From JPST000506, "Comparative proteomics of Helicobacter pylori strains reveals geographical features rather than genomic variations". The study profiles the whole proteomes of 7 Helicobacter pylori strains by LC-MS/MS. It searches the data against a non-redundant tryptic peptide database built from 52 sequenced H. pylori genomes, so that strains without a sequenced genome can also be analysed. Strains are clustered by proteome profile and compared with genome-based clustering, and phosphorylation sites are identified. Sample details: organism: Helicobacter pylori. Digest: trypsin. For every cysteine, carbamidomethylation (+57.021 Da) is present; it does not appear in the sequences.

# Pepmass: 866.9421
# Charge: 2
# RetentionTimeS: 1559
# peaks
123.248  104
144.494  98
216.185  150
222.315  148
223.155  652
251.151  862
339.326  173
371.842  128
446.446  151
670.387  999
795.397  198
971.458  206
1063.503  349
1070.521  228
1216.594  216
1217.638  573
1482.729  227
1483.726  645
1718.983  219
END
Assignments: 670.387 is y6, 1482.729 is y13, 251.151 is b2 +HL, 795.397 is b7, 1063.503 is b9 +HM, 223.155 is a2
Proposed peptide: HLTSQVEHMPLNQAK, possible
Measured neutral mass: 1731.870 Da